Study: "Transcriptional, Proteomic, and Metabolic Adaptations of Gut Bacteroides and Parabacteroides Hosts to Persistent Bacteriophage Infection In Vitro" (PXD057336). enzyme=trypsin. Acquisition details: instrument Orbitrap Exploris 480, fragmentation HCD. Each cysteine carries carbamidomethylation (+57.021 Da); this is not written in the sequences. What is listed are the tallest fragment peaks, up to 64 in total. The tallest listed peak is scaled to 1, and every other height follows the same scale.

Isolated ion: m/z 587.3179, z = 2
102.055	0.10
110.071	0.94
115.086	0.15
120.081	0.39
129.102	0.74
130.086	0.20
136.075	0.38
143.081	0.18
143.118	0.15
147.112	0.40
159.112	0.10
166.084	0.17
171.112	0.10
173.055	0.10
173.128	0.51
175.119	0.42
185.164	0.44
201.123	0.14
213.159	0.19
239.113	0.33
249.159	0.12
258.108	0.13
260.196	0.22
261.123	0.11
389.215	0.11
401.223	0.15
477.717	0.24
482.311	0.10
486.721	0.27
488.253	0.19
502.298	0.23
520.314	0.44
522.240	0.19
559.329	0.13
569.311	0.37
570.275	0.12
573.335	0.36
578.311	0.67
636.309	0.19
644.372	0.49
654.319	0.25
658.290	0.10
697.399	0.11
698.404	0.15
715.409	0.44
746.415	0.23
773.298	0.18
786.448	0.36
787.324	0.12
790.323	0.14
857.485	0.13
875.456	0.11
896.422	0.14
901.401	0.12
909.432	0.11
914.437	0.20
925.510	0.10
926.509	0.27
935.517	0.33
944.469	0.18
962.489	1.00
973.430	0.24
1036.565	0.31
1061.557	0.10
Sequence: HTSNTLPYLK
Conf.: very strong, 99%
Mods: none
Monoisotopic mass: 1172.6190 Da
Error: +1.9 ppm
Bond coverage: 5 of 9
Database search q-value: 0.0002
Order not shown by the fragments: S3-L6, P7-Y8
Peaks accounted for: y1 147.112 | y2 260.196 | y4 520.314 | y8 935.517 | y9 1036.565 | b2 239.113 | b6 654.319 | b8 914.437 | y1-H2O 129.102 | y1-NH3 130.086 | y4-H2O 502.298 | b6-H2O 636.309 | b8-H2O 896.422 | precursor-H2O++ 578.311 | imm H 110.071 | imm Y 136.075
Probable co-eluting peptide: IVSESSVAAGVR (2+), giving y1 175.119 | b2 213.159 | y8 746.415 | y9 875.456 | y10 962.489 | y11 1061.557